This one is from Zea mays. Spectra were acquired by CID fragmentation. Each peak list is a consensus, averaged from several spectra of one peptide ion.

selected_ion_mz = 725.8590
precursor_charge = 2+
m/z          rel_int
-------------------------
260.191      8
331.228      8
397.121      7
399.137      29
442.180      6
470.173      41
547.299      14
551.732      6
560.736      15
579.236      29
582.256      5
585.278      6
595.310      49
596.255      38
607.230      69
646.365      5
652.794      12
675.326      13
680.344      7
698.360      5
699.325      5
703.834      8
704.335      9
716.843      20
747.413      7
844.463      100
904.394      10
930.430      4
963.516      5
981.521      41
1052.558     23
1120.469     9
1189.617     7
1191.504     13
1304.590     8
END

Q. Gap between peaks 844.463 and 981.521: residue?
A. The separation is 137.058, consistent with histidine (H) at residue mass 137.059.

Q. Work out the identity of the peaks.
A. 260.191 [y2], 331.228 [y3], 547.299 [y5], 646.365 [y6], 747.413 [y7], 844.463 [y8], 981.521 [y9], 1052.558 [y10], 1189.617 [y11], 595.310 [y11++], 675.326 [y12++], 399.137 [b3], 470.173 [b4], 607.230 [b5], 904.394 [b8], 1120.469 [b10], 560.736 [b10++], 1191.504 [b11], 596.255 [b11++], 1304.590 [b12], 652.794 [b12++], 963.516 [y9-H2O], 551.732 [b10-H2O++], 442.180 [a4], 579.236 [a5], 716.843 [precursor-H2O++], 585.278 [internal PTVSEA]

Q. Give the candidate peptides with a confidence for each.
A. TC(+57.02)HAHPTVSEALK
Estimated confidence: secure
Other possibilities: none